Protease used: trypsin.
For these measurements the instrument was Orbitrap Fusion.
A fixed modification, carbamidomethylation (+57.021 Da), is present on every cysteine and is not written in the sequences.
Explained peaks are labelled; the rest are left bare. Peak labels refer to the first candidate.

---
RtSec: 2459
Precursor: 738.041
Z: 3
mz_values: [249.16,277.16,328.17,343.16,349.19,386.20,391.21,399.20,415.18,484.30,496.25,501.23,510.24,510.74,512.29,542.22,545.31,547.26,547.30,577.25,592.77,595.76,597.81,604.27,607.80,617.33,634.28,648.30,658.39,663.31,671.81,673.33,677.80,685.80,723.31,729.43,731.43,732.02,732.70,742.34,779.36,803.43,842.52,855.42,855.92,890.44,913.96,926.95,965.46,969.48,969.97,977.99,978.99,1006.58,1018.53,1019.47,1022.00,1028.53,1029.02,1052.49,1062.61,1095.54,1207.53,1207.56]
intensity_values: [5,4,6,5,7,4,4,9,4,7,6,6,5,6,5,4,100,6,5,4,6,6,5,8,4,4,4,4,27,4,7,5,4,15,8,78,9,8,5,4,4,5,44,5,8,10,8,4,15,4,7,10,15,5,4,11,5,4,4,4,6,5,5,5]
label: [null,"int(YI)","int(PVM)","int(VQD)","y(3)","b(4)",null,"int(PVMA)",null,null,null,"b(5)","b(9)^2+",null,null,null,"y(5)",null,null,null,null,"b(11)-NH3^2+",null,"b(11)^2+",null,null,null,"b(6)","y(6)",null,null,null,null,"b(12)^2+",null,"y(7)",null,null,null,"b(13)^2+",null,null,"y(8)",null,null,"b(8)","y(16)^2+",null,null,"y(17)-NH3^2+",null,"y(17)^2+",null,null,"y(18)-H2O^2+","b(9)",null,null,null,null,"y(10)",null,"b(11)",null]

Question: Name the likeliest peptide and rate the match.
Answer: SAVQDFKNEMGYIAIPVMAK
Conf.: 0.99